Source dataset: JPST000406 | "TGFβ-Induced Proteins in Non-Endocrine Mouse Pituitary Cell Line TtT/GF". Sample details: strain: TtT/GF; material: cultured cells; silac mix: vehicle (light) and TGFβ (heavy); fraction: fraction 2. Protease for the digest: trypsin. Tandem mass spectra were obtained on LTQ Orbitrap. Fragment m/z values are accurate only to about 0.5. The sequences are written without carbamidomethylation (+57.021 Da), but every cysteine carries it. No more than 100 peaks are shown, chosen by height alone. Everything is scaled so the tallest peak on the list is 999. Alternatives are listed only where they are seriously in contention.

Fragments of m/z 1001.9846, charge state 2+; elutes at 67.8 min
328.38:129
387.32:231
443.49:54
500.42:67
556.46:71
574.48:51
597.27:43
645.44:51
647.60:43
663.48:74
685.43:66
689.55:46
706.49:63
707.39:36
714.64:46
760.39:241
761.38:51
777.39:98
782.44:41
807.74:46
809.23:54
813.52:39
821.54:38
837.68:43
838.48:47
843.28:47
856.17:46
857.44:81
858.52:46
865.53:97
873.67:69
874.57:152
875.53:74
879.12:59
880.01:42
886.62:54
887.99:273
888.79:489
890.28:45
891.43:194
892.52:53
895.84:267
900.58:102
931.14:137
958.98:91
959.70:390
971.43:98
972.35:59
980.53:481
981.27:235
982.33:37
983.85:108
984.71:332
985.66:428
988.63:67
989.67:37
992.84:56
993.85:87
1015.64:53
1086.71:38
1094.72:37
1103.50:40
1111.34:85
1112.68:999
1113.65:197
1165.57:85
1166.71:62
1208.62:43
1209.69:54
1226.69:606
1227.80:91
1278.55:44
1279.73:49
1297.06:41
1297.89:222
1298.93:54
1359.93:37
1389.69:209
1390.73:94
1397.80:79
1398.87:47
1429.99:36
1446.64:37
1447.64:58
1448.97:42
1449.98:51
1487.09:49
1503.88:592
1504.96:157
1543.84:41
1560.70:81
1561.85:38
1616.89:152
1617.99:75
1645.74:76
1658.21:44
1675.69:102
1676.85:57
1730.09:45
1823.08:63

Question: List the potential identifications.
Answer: CLLINYNPDSQELDFR(+6), confident, 99%

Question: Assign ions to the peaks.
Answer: y2 at 328.38, b3 at 387.32, y3 at 443.49, b4 at 500.42, y4 at 556.46, y5 at 685.43, b6-NH3 at 760.39, b6-NH3 13C at 761.38, b6 at 777.39, y6 at 813.52, y14++ at 865.53, b7-H2O at 873.67, b7-NH3 at 874.57, b7-NH3 13C at 875.53, b7 at 891.43, b7 13C at 892.52, y7 at 900.58, b8 at 988.63, b8 13C at 989.67, precursor-NH3++ at 993.85, y8 at 1015.64, y9-H2O at 1094.72, b9 at 1103.50, y9 at 1112.68, y9 13C at 1113.65, y10-H2O at 1208.62, y10-NH3 at 1209.69, y10 at 1226.69, y10 13C at 1227.80, y11 at 1389.69, y11 13C at 1390.73, b12 at 1447.64, y12 at 1503.88, y12 13C at 1504.96, b13-NH3 at 1543.84, b13 at 1560.70, b13 13C at 1561.85, y13 at 1616.89, y13 13C at 1617.99, y14 at 1730.09, b15 at 1823.08

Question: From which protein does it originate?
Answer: Suppressor of SWI4 1 homolog (Ppan, Q91YU8), residues 180 to 195.